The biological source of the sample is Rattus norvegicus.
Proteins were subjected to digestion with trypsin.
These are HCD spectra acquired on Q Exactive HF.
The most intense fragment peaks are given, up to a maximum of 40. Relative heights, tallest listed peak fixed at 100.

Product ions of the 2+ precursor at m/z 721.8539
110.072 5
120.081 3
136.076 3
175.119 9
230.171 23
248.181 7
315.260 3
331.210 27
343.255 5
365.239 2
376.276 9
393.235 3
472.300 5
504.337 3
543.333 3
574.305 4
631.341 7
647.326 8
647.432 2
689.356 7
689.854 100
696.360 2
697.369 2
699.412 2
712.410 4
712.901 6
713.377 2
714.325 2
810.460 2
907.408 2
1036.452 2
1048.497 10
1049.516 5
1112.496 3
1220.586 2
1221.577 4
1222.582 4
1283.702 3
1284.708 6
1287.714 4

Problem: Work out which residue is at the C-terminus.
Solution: Arginine [R].

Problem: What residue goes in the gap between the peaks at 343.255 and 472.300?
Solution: They sit 129.045 apart, and that matches glutamate (E) (residue mass 129.043).

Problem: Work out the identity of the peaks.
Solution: y1 +R (175.119) | y3 +GV (331.210) | b1 +[+229.1629]-L (343.255) | b2 +E (472.300) | b3 +A (543.333) | b7 (1112.496) | y8-CH4SO (907.408) | y9-CH4SO (1036.452) | b7-CH4SO (1048.497) | a1 (315.260) | precursor-CH4SO++ (689.854) | imm(F) (120.081) | intact tag (230.171)

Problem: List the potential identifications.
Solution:
1) [+229.1629]-LEAM[+15.9949]C[+57.0215]FDGVR (0.99)

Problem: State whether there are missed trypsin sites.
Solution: None.

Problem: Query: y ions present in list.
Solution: y1 and y3.